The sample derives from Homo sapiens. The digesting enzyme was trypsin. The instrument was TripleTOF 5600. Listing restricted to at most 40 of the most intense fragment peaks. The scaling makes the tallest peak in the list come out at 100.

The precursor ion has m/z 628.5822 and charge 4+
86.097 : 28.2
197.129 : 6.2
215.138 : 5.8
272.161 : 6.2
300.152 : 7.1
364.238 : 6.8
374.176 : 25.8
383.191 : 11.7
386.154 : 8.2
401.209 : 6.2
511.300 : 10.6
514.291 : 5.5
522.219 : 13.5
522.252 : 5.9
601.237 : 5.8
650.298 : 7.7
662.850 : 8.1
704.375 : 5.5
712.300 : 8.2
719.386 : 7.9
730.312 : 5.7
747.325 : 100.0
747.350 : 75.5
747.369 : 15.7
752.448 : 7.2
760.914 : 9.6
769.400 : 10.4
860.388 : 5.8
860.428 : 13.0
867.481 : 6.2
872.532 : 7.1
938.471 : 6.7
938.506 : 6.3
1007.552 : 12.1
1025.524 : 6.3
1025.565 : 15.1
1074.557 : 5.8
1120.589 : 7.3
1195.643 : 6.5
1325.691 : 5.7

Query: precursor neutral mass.
2510.300 Da = 4 × (m/z − 1.00728).

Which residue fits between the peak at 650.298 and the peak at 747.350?
The gap amounts to 97.052; the matching residue is proline (P) at residue mass 97.053.

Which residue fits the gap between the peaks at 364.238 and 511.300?
The separation is 147.062, consistent with phenylalanine (F) at residue mass 147.068.

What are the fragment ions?
650.298 → y5
747.350 → y6
374.176 → y6^2
860.428 → y7
1074.557 → y9
364.238 → b3
511.300 → b4
752.448 → b6
867.481 → b7
938.506 → b8
1025.524 → b9
1195.643 → b11
662.850 → b12^2
719.386 → b13^2
730.312 → y6-NH3
760.914 → b14-H2O^2
197.129 → int. LT-H2O
215.138 → int. LT
272.161 → int. ASI
300.152 → int. IGE
601.237 → int. PQC(cam)SQ
86.097 → imm(L/I)

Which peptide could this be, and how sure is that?
ILHFLQDASIGELTLIPQC(cam)SQK
Estimated confidence: high
Alternative assignments: none close

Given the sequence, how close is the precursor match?
With a calculated m/z of 628.5874, the error comes to -8.2 ppm.

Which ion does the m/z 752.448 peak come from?
The ion at m/z 752.448 is b6, corresponding to the first 6 residues (ILHFLQ), charge 1+.

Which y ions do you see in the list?
y5, y6, y7 and y9.

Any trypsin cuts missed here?
Missed cleavages: none.